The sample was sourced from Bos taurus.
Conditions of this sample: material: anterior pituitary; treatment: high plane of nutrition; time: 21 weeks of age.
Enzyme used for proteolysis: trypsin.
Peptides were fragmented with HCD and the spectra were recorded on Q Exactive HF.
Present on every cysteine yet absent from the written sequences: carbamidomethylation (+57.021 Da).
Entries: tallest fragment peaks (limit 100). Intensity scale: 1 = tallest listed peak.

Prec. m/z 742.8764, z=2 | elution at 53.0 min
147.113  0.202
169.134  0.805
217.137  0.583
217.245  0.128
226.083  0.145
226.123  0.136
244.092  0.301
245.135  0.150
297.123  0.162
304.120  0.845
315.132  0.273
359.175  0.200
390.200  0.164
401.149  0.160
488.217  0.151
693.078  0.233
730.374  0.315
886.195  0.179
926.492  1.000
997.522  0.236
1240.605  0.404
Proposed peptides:
  LMNEAPVYAVYSK (prob. 99%)
Mods: none | Chemical formula: C68H105N15O20S | Intensity explained: 58% | Bond coverage: 6 of 12 | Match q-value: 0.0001 | Precursor neutral mass: 1483.738 Da | Stretches of unproven order: L1-M2, P6-V7, Y8-S12
Identified fragments:
926.492,y8
217.137,a2
1240.605,y11
730.374,y6
244.092,internal NE
315.132,internal NEA
997.522,y9
147.113,y1
359.175,b3
488.217,b4
245.135,b2
226.083,internal NE-H2O